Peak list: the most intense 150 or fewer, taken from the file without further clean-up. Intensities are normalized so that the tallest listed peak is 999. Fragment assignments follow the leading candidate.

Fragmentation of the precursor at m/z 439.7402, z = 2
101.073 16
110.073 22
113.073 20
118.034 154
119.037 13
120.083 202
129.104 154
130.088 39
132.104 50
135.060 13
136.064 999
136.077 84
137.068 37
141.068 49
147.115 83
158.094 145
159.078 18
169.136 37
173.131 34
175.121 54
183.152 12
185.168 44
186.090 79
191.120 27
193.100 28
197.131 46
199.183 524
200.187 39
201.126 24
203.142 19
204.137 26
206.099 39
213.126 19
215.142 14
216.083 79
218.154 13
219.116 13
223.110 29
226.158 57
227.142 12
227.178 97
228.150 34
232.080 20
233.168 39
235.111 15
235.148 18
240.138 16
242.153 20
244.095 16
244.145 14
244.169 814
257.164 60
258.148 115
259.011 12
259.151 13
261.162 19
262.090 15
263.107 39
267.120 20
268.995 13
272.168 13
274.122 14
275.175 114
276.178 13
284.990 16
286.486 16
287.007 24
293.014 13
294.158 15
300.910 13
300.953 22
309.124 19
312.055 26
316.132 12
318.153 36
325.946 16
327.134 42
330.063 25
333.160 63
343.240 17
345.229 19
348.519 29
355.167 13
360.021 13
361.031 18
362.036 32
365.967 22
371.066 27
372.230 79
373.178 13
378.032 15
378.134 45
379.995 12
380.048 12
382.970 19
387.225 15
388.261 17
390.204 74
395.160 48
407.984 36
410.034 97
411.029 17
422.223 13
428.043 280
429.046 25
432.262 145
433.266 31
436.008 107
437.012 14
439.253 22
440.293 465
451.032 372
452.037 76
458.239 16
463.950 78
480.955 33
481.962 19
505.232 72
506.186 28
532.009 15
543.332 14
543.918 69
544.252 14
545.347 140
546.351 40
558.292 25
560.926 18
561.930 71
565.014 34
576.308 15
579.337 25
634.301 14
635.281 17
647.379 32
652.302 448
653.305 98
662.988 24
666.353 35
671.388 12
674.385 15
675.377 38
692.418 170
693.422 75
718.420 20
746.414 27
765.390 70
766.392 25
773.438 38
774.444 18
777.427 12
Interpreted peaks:
101.07: imm. Q
120.08: imm. F
129.10: y1-H2O
130.09: y1-NH3
147.12: y1
199.18: a2
200.19: a2 13C
227.18: b2
257.16: y2-H2O
258.15: y2-NH3
259.15: y2-NH3 13C
275.18: y2
276.18: y2 13C
373.18: y3-NH3
378.13: internal FDD
390.20: y3
505.23: y4
635.28: y5-NH3
652.30: y5
653.31: y5 13C
765.39: y6
766.39: y6 13C
Best match: LIFDDQK (99%)
PTMs: none
Molecular formula: C40H63N9O13
Monoisotopic mass: 877.4545 Da
Backbone bonds with an ion: 6 of 6
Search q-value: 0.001
Measured neutral mass: 877.466 Da
Stretches of unproven order: none
Looks chimeric with: NAFISAVR [z=2] - y1 175.12, b2 186.09, b3 333.16, y3 345.23, y4 432.26, y5 545.35, y6 692.42

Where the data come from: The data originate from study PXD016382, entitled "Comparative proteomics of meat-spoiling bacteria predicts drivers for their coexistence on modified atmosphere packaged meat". Experimental condition: material: bacterial cells; medium: meat simulation medium; time: exponential growth phase. For digestion, trypsin was used. Acquisition: HCD on Q Exactive HF-X.